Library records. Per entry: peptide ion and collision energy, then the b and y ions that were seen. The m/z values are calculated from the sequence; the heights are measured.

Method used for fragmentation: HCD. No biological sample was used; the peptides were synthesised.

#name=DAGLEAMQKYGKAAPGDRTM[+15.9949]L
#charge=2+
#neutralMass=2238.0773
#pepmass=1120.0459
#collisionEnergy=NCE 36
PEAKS
187.071: 20 = b2 | 244.093: 100 = b3 | 357.177: 42 = b4 | 486.219: 39 = b5 |
536.286: 28 = y4 | 557.257: 64 = b6 | 688.297: 19 = b7 | 708.334: 5 = y6 |
712.372: 6 = y13++ | 805.387: 54 = y7 | 816.356: 8 = b8 | 876.424: 23 = y8 |
877.440: 20 = y16++ | 930.457: 6 = b18++ | 941.961: 6 = y17++ | 944.451: 4 = b9 |
947.461: 31 = y9 | 1027.014: 5 = y19++ | 1062.532: 7 = y20++ | 1075.556: 8 = y10 |
1107.514: 17 = b10 | 1132.578: 27 = y11 | 1164.535: 4 = b11 | 1295.641: 19 = y12 |
1423.736: 7 = y13 | 1434.705: 3 = b14

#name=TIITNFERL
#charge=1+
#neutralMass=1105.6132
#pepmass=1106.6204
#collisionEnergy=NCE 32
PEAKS
215.139: 57 = b2 | 288.203: 100 = y2 | 328.223: 26 = b3 | 417.246: 8 = y3 |
429.271: 21 = b4 | 564.314: 26 = y4 | 678.357: 20 = y5 | 690.382: 29 = b6 |
779.405: 16 = y6 | 975.526: 73 = b8 | 1005.573: 9 = y8

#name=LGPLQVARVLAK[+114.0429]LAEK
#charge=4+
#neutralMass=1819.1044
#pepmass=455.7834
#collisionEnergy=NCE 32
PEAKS
147.113: 30 = y1 | 171.113: 24 = b2 | 268.166: 16 = b3 | 276.155: 19 = y2 |
347.193: 40 = y3 | 381.250: 5 = b4 | 418.261: 6 = b8++ | 460.277: 32 = y4 |
467.795: 4 = b9++ | 509.308: 3 = b5 | 550.674: 33 = y14+++ | 559.856: 4 = b11++ |
569.681: 8 = y15+++ | 571.356: 7 = y9++ | 606.875: 30 = y10++ | 656.409: 58 = y11++ |
702.414: 8 = y5 | 720.438: 100 = y12++ | 773.452: 12 = y6 | 776.980: 60 = y13++ |
825.507: 3 = y14++ | 886.536: 4 = y7 | 934.583: 3 = b9 | 1118.704: 3 = b11

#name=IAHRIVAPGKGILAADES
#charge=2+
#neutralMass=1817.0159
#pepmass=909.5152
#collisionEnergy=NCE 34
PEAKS
185.128: 8 = b2 | 235.092: 2 = y2 | 322.187: 7 = b3 | 350.119: 2 = y3 |
421.157: 2 = y4 | 458.280: 1 = b9++ | 478.288: 16 = b4 | 492.194: 3 = y5 |
522.327: 6 = b10++ | 550.838: 43 = b11++ | 591.373: 12 = b5 | 605.278: 4 = y6 |
607.380: 18 = b12++ | 663.922: 7 = b13++ | 690.441: 48 = b6 | 699.441: 7 = b14++ |
734.959: 6 = b15++ | 761.478: 100 = b7 | 792.473: 14 = b16++ | 817.455: 1 = y16++ |
852.973: 1 = y17++ | 856.994: 5 = b17++ | 858.531: 3 = b8 | 903.478: 2 = y9 |
915.552: 9 = b9 | 960.500: 1 = y10 | 1043.647: 16 = b10 | 1057.552: 11 = y11 |
1100.669: 6 = b11 | 1128.589: 4 = y12 | 1213.753: 8 = b12 | 1326.837: 3 = b13 |
1397.874: 1 = b14 | 1496.843: 1 = y15

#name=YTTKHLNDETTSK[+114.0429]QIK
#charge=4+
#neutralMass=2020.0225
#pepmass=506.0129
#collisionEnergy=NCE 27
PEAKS
147.113: 68 = y1 | 260.197: 31 = y2 | 265.118: 42 = b2 | 315.700: 16 = y4++ |
316.164: 8 = b5++ | 359.216: 28 = y5++ | 388.255: 35 = y3 | 409.740: 21 = y6++ |
460.264: 7 = y7++ | 487.241: 77 = b8++ | 551.762: 73 = b9++ | 582.299: 22 = y9++ |
586.311: 47 = y14+++ | 587.952: 16 = b14+++ | 602.286: 76 = b10++ | 619.994: 55 = y15+++ |
630.393: 52 = y4 | 631.320: 21 = b5 | 639.320: 18 = y10++ | 652.810: 31 = b11++ |
696.326: 22 = b12++ | 717.425: 100 = y5 | 764.392: 10 = y12++ | 818.473: 40 = y6 |
881.424: 12 = b14++ | 919.521: 16 = y7

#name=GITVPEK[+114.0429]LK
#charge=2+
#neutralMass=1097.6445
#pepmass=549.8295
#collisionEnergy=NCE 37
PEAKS
147.113: 9 = y1 | 171.113: 23 = b2 | 260.197: 4 = y2 | 272.160: 31 = b3 |
364.719: 21 = y5++ | 468.282: 1 = b5 | 502.335: 20 = y3 | 631.377: 10 = y4 |
728.430: 100 = y5 | 827.499: 8 = y6 | 928.546: 8 = y7

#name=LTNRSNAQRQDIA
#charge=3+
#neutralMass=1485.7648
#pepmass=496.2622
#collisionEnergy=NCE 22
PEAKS
203.139: 2 = y2 | 215.139: 5 = b2 | 343.683: 2 = b6++ | 379.201: 2 = b7++ |
521.281: 2 = b9++ | 585.310: 3 = b10++ | 602.326: 2 = y5 | 636.824: 25 = y11++ |
642.824: 100 = b11++ | 686.358: 1 = b6 | 687.348: 21 = y12++ | 699.366: 58 = b12++ |
730.384: 3 = y6 | 801.421: 1 = y7

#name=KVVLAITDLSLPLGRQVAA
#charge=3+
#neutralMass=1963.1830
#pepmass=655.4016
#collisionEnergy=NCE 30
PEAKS
161.092: 8 = y2 | 327.239: 3 = b3 | 406.243: 57 = y8++ | 420.763: 2 = b8++ |
440.323: 4 = b4 | 462.785: 4 = y9++ | 477.305: 2 = b9++ | 511.360: 8 = b5 |
520.821: 5 = b10++ | 544.320: 1 = y5 | 601.342: 15 = y6 | 624.444: 11 = b6 |
714.426: 9 = y7 | 725.492: 4 = b7 | 788.993: 1 = b15++ | 811.478: 100 = y8 |
840.519: 14 = b8 | 853.022: 7 = b16++ | 902.556: 8 = b17++ | 924.562: 4 = y9 |
953.603: 6 = b9 | 1011.595: 4 = y10 | 1040.635: 18 = b10 | 1153.719: 6 = b11

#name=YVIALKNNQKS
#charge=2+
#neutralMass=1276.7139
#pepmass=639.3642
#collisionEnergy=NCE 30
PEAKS
106.050: 2 = y1 | 234.145: 19 = y2 | 263.139: 100 = b2 | 376.223: 31 = b3 |
416.238: 6 = y7++ | 447.260: 23 = b4 | 451.756: 13 = y8++ | 476.246: 4 = y4 |
508.298: 60 = y9++ | 557.833: 10 = y10++ | 560.344: 6 = b5 | 590.289: 12 = y5 |
718.384: 30 = y6 | 831.468: 35 = y7 | 902.505: 48 = y8 | 1015.589: 55 = y9 |
1044.584: 11 = b9

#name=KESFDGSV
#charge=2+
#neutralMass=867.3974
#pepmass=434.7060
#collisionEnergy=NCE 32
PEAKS
118.086: 100 = y1 | 205.118: 51 = y2 | 258.145: 16 = b2 | 304.140: 5 = b5++ |
345.177: 12 = b3 | 492.245: 18 = b4 | 607.272: 20 = b5 | 664.294: 24 = b6 |
751.326: 27 = b7

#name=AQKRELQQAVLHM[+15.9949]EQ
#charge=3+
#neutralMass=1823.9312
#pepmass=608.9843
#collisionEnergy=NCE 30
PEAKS
110.071: 63 = imm. H | 147.076: 100 = y1 | 200.103: 79 = b2 | 276.119: 21 = y2 |
363.716: 16 = b6++ | 386.687: 11 = y6++ | 423.154: 63 = y3 | 427.746: 63 = b7++ |
491.775: 68 = b8++ | 527.294: 84 = b9++ | 560.213: 58 = y4 | 576.828: 68 = b10++ |
613.342: 16 = b5 | 633.370: 58 = b11++ | 673.297: 84 = y5 | 701.899: 89 = b12++ |
726.426: 32 = b6 | 749.378: 26 = y12++ | 772.366: 68 = y6 | 775.417: 42 = b13++ |
813.425: 68 = y13++ | 839.938: 53 = b14++ | 843.403: 79 = y7 | 854.484: 47 = b7 |
971.461: 21 = y8 | 982.543: 11 = b8 | 1053.580: 11 = b9 | 1152.648: 11 = b10 |
1265.732: 21 = b11

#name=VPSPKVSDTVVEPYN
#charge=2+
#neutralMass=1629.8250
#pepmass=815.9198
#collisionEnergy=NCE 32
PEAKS
133.061: 7 = y1 | 197.128: 3 = b2 | 284.160: 2 = b3 | 296.124: 39 = y2 |
393.177: 100 = y3 | 456.245: 3 = b9++ | 505.779: 6 = b10++ | 509.308: 5 = b5 |
522.219: 7 = y4 | 555.314: 2 = b11++ | 608.377: 6 = b6 | 619.835: 2 = b12++ |
668.361: 2 = b13++ | 695.409: 2 = b7 | 810.436: 4 = b8 | 911.483: 11 = b9 |
1010.552: 22 = b10 | 1109.620: 14 = b11 | 1238.663: 36 = b12

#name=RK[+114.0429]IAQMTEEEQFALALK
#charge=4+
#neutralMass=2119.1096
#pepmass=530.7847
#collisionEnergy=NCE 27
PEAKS
147.113: 22 = y1 | 222.663: 3 = y4++ | 258.181: 4 = y5++ | 260.197: 22 = y2 |
292.187: 5 = b4++ | 315.176: 2 = b7+++ | 331.234: 42 = y3 | 331.715: 9 = y6++ |
356.217: 13 = b5++ | 395.745: 5 = y7++ | 421.737: 10 = b6++ | 444.219: 3 = b10+++ |
444.318: 52 = y4 | 472.261: 17 = b7++ | 512.330: 12 = b3 | 515.355: 84 = y5 |
536.782: 35 = b8++ | 583.367: 11 = b4 | 601.303: 71 = b9++ | 639.832: 4 = y11++ |
662.424: 100 = y6 | 665.825: 63 = b10++ | 711.426: 24 = b5 | 729.854: 40 = b11++ |
790.482: 19 = y7 | 803.388: 8 = b12++ | 838.907: 6 = b13++ | 842.466: 19 = b6 |
919.525: 5 = y8 | 943.514: 8 = b7 | 1072.557: 9 = b8 | 1201.599: 3 = b9 |
1330.642: 3 = b10

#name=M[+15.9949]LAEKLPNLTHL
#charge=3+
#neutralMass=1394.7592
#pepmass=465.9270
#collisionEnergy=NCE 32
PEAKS
132.102: 13 = y1 | 261.127: 14 = b2 | 269.161: 41 = y2 | 332.164: 9 = b3 |
347.698: 32 = y6++ | 370.208: 20 = y3 | 404.240: 3 = y7++ | 461.206: 4 = b4 |
468.287: 8 = y8++ | 483.293: 10 = y4 | 532.809: 5 = y9++ | 564.310: 7 = b10++ |
568.327: 18 = y10++ | 589.301: 4 = b5 | 597.336: 18 = y5 | 624.869: 5 = y11++ |
694.388: 100 = y6 | 702.385: 4 = b6 | 807.472: 21 = y7 | 935.567: 7 = y8 |
1127.613: 3 = b10